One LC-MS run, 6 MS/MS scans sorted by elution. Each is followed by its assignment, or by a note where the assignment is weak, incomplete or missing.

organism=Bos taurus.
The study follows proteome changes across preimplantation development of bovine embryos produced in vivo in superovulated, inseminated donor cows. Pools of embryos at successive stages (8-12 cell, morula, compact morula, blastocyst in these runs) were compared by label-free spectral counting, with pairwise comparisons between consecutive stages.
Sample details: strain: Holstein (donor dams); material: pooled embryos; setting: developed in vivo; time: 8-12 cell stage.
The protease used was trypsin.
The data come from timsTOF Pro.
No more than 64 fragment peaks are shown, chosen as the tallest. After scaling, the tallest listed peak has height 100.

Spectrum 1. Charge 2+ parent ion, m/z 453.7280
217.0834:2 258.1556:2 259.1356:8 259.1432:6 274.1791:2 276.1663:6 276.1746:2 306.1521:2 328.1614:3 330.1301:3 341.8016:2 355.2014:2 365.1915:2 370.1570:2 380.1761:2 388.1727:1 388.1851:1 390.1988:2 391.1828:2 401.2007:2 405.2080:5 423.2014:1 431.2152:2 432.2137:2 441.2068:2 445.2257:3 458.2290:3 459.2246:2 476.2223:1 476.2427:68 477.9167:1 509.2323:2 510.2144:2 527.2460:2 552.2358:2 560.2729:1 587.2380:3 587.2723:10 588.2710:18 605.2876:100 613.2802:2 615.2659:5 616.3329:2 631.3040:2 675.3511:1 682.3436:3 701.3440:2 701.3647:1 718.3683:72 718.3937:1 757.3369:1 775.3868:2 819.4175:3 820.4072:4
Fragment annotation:
m/z 276.1663: y2 +TR
m/z 476.2427: y4 +EA
m/z 605.2876: y5 +E
m/z 431.2152: b4
m/z 631.3040: b6 +EA
m/z 258.1556: y2-H2O
m/z 259.1432: y2-NH3
m/z 458.2290: y4-H2O
m/z 459.2246: y4-NH3
m/z 587.2723: y5-H2O
m/z 588.2710: y5-NH3
m/z 388.1851: y7-H2O^2
m/z 613.2802: b6-H2O
m/z 274.1791: a3
m/z 330.1301: internal EEA
Proposed peptides:
- LSTEEATR	0.70
- something unlisted	0.30

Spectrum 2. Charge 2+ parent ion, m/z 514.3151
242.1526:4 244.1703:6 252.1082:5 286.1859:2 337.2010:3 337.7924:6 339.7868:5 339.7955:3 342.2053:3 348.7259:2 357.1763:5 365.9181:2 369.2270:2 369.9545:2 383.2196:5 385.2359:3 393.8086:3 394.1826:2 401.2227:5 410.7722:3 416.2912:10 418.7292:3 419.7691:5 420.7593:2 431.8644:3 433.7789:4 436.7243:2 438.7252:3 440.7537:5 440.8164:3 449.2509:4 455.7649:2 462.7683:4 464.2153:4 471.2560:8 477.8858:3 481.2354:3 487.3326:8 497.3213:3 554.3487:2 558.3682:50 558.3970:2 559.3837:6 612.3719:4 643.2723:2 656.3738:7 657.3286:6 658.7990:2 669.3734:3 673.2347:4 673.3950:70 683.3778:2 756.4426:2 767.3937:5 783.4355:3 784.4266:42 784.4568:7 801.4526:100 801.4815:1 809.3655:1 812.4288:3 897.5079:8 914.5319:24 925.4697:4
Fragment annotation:
m/z 416.2912: y3 +LKR
m/z 487.3326: y4 +A
m/z 244.1703: y4^2
m/z 558.3682: y5 +A
m/z 673.3950: y6 +D
m/z 337.2010: y6^2
m/z 801.4526: y7 +Q
m/z 914.5319: y8 +L
m/z 286.1859: y2-NH3
m/z 656.3738: y6-NH3
m/z 783.4355: y7-H2O
m/z 784.4266: y7-NH3
m/z 897.5079: y8-NH3
m/z 357.1763: internal LQD
Proposed peptides:
- LLQDAALKR	0.99

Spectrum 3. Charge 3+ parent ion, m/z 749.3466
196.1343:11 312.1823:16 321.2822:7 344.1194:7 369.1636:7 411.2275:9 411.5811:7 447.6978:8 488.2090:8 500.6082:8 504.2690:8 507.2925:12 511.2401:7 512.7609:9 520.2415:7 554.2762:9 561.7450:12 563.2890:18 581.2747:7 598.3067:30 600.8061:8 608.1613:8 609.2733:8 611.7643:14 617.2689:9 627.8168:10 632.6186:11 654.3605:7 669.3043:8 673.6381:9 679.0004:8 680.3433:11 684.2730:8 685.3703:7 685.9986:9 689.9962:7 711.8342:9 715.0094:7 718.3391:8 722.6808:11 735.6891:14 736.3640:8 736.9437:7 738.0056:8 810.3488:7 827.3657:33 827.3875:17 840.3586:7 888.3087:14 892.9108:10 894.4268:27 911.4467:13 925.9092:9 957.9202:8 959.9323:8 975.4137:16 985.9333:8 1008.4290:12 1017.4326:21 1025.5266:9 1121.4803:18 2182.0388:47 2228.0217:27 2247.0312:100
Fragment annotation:
m/z 312.1823: y2 +HR
m/z 598.3067: y5 +NTA
m/z 827.3657: y7 +ND
m/z 1121.4803: y9 +FM(ox)
m/z 611.7643: y10^2 +T
m/z 1017.4326: y17^2
m/z 911.4467: b8
m/z 512.7609: b9^2 +I
m/z 563.2890: b10^2 +T
m/z 581.2747: y5-NH3
m/z 810.3488: y7-NH3
m/z 1008.4290: y17-H2O^2
m/z 894.4268: b8-NH3
m/z 554.2762: b10-H2O^2
m/z 627.8168: b11-H2O^2
m/z 344.1194: internal NDN
Proposed peptides:
- VLGQHQM(ox)TITFM(ox)NDNTAHR	0.90

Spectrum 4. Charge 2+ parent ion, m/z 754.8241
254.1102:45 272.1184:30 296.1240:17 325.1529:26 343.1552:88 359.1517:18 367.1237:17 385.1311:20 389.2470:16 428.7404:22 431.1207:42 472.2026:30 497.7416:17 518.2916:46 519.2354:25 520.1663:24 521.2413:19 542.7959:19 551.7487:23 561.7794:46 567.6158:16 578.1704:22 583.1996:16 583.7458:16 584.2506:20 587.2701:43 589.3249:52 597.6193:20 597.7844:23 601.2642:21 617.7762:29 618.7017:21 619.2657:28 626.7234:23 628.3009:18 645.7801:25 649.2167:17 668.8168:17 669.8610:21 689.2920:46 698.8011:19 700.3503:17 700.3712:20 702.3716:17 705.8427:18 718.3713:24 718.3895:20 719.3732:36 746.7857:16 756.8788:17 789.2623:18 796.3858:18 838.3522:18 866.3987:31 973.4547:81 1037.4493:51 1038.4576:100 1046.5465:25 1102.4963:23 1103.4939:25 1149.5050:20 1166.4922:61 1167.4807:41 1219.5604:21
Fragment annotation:
m/z 389.2470: y3 +LTR
m/z 518.2916: y4 +E
m/z 589.3249: y5 +A
m/z 718.3713: y6 +E
m/z 1037.4493: y9 +GDM(ox)
m/z 519.2354: y9^2
m/z 1166.4922: y10 +E
m/z 583.7458: y10^2
m/z 619.2657: y11^2 +A
m/z 272.1184: b3 +(ac)-ASA
m/z 343.1552: b4 +A
m/z 472.2026: b5 +E
m/z 700.3712: y6-H2O
m/z 973.4547: y9-CH4SO
m/z 1102.4963: y10-CH4SO
m/z 551.7487: y10-CH4SO^2
m/z 587.2701: y11-CH4SO^2
m/z 645.7801: y12-H2O^2
m/z 689.2920: y13-H2O^2
m/z 254.1102: b3-H2O
m/z 325.1529: b4-H2O
m/z 359.1517: internal SAAE
m/z 584.2506: y10^2 M+1
m/z 1103.4939: y10-CH4SO M+1
Proposed peptides:
- (ac)-ASAAEGDM(ox)EAELTR	0.99

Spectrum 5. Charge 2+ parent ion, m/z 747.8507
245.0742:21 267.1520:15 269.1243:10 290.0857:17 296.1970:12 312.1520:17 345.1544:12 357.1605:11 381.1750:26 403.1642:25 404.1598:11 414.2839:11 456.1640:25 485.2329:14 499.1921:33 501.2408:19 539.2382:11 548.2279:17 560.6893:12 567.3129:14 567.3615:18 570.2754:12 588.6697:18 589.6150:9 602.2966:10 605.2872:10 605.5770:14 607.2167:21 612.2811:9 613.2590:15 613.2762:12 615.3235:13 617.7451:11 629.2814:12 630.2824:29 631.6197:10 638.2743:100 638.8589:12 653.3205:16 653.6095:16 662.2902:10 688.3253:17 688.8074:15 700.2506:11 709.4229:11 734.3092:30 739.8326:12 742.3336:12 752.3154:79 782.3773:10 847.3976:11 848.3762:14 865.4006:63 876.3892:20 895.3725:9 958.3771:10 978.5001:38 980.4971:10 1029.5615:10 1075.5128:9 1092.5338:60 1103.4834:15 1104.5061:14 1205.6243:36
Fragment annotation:
m/z 638.2743: y5
m/z 752.3154: y6 +N
m/z 865.4006: y7 +L
m/z 978.5001: y8 +L
m/z 1092.5338: y9 +N
m/z 1205.6243: y10 +L
m/z 290.0857: b2 +EC(cam)
m/z 403.1642: b3 +L
m/z 630.2824: b5 +NL
m/z 688.3253: y6-CH4SO
m/z 734.3092: y6-H2O
m/z 847.3976: y7-H2O
m/z 848.3762: y7-NH3
m/z 1075.5128: y9-NH3
m/z 499.1921: b4-H2O
m/z 612.2811: b5-H2O
m/z 613.2590: b5-NH3
m/z 602.2966: a5
Proposed peptides:
- EC(cam)LNLLNDM(ox)TQK	0.99

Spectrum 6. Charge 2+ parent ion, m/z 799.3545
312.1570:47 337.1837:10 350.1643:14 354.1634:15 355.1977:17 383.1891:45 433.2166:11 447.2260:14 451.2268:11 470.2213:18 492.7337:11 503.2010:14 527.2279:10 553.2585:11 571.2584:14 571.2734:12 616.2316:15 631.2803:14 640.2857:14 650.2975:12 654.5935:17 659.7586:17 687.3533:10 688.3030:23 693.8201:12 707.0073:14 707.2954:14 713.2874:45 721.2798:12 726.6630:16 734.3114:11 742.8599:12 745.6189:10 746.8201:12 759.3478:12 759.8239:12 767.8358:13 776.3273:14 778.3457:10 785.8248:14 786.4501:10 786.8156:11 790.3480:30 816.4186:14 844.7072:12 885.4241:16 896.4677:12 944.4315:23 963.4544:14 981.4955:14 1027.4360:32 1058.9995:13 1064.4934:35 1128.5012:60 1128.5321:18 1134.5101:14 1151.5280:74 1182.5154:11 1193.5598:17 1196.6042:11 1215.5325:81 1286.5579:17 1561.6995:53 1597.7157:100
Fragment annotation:
m/z 451.2268: y3 +EFR
m/z 713.2874: y5 +DM(ox)
m/z 1027.4360: y8 +SNL
m/z 1128.5012: y9 +T
m/z 1215.5325: y10 +S
m/z 1286.5579: y11 +A
m/z 312.1570: b3 +DPV
m/z 383.1891: b4 +A
m/z 470.2213: b5 +S
m/z 571.2734: b6 +T
m/z 885.4241: b9 +SNL
m/z 433.2166: y3-H2O
m/z 1064.4934: y9-CH4SO
m/z 1151.5280: y10-CH4SO
m/z 553.2585: b6-H2O
m/z 640.2857: b7-H2O
m/z 355.1977: a4
m/z 790.3480: p-H2O^2
m/z 1597.7157: p
Proposed peptides:
- DPVASTSNLDM(ox)EFR	0.90